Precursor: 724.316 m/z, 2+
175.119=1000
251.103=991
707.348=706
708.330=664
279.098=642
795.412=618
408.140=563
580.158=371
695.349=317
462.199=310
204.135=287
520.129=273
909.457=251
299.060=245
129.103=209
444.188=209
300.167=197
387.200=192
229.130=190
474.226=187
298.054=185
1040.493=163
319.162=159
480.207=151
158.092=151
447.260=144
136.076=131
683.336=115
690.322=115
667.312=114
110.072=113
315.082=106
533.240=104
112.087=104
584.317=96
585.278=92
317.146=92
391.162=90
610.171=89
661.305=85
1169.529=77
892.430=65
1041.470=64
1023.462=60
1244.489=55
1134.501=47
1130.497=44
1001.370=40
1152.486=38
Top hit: DYEMNPNHKDGK
How sure: near certain
Elemental formula: C60H90N18O22S; Calculated mass: 1446.6198 Da; Intensity explained: 42%; Backbone bonds with an ion: 8 of 11; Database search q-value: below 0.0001; From protein: SAFB-like transcription modulator (Sltm, Q8CH25); Location: 296-307; Taxon: Mus musculus; Observed mass: 1446.617 Da; Residues whose order the peaks leave open: D1-Y2, P6-N7, G11-K12
Ion assignments:
175.119=1000 (n/a)
251.103=991 (a2)
707.348=706 (n/a)
708.330=664 (n/a)
279.098=642 (b2)
795.412=618 (y7)
408.140=563 (b3)
580.158=371 (n/a)
695.349=317 (n/a)
462.199=310 (n/a)
204.135=287 (y2)
520.129=273 (n/a)
909.457=251 (y8)
299.060=245 (n/a)
129.103=209 (y1-18)
444.188=209 (n/a)
300.167=197 (n/a)
387.200=192 (n/a)
229.130=190 (n/a)
474.226=187 (n/a)
298.054=185 (n/a)
1040.493=163 (y9)
319.162=159 (y3)
480.207=151 (n/a)
158.092=151 (n/a)
447.260=144 (y4)
136.076=131 (imm. Y)
683.336=115 (n/a)
690.322=115 (n/a)
667.312=114 (n/a)
110.072=113 (imm. H)
315.082=106 (n/a)
533.240=104 (n/a)
112.087=104 (n/a)
584.317=96 (y5)
585.278=92 (y10^2)
317.146=92 (n/a)
391.162=90 (n/a)
610.171=89 (n/a)
661.305=85 (n/a)
1169.529=77 (y10)
892.430=65 (y8-17)
1041.470=64 (n/a)
1023.462=60 (y9-17)
1244.489=55 (b10)
1134.501=47 (n/a)
1130.497=44 (n/a)
1001.370=40 (b8)
1152.486=38 (n/a)

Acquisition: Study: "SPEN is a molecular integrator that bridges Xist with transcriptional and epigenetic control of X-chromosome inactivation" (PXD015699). Derived from Mus musculus. Sample conditions: material: nuclear extract; extract: GFP-trap immunoprecipitate. Proteins were proteolysed with trypsin. Spectra were recorded on Q Exactive HF-X using HCD fragmentation.